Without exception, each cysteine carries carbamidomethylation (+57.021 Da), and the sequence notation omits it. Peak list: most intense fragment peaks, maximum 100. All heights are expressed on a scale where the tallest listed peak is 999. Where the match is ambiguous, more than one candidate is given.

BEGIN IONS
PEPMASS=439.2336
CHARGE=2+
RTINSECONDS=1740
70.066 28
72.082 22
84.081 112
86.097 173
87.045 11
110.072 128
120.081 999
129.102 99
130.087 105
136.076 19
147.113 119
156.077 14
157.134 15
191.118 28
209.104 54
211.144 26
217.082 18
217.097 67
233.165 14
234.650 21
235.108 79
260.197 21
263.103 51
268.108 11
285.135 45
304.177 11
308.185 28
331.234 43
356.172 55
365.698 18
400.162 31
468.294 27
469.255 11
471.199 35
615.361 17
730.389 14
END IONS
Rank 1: FDFHALK
Confidence: 99%
Mods: none; Elemental formula: C43H60N10O10; Explained intensity: 89%; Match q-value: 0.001
Fragment ions: 147.113 y1, 260.197 y2, 331.234 y3, 468.294 y4, 234.650 y4++, 615.361 y5, 308.185 y5++, 730.389 y6, 365.698 y6++, 263.103 b2, 129.102 y1-H2O, 130.087 y1-NH3, 235.108 a2, 209.104 internal HA, 285.135 internal FH, 356.172 internal FHA, 400.162 internal DFH, 469.255 internal FHAL, 471.199 internal DFHA, 84.081 imm K-NH3, 86.097 imm L/I, 110.072 imm H, 120.081 imm F

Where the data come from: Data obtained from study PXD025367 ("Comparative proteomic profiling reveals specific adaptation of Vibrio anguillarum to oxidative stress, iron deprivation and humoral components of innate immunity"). The sample: organism: Vibrio anguillarum. The sample was digested using trypsin. The peptide ions were fragmented by HCD; the mass spectrometer was Q Exactive.